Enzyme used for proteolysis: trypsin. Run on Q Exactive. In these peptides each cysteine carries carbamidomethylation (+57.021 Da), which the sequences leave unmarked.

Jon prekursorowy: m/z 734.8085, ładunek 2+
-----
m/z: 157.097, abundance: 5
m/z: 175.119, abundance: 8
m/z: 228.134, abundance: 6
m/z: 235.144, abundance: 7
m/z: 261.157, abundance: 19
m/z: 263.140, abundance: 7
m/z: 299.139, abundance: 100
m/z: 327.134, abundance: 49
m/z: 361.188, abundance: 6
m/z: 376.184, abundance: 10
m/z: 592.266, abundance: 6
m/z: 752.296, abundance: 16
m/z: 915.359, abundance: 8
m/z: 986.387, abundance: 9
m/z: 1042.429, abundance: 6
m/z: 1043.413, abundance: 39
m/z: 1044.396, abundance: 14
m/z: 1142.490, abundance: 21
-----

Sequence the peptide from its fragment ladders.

The precursor ion at m/z 734.8085 carries charge 2+, so its neutral mass is 1467.602 Da.

y ladder (C-terminus first), start = water + proton (19.018):
y? 261.157: +242.139 = a gap, perhaps E + L/I, or K + N
y? 376.184: +115.027 = possibly D
y? 592.266: +216.082 = a gap, perhaps D + T, or E + S
y? 752.296: +160.030 = C(+57.02)
y? 915.359: +163.063 = Y
y? 986.387: +71.028 = A
y? 1043.413: +57.026 = G
y? 1142.490: +99.077 = V
Last y -> MH+ (whole peptide): 326.12 = possibly Y + Y

Partial sequence: (326.12 Da)VGAYC(216.082 Da)(115.027 Da)(242.139 Da).

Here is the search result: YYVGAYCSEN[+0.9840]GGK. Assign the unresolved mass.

326.12 Da is YY, whose residues add up to 326.127.
216.082 Da is SE, whose residues add up to 216.075.
115.027 Da is N[+0.9840], whose residues add up to 115.027.
242.139 Da is GGK, whose residues add up to 242.138.
The peptide's calculated mass is 1467.598 Da.

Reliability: 0.99
Labelled peaks: 261.157 y3+; 376.184 y4+; 592.266 y6+; 752.296 y7+; 915.359 y8+; 986.387 y9+; 1043.413 y10+; 1142.490 y11+; 327.134 b2+; 299.139 a2+; 157.097 int(VG); 228.134 int(VGA); 235.144 int(YV-CO); 263.140 int(YV)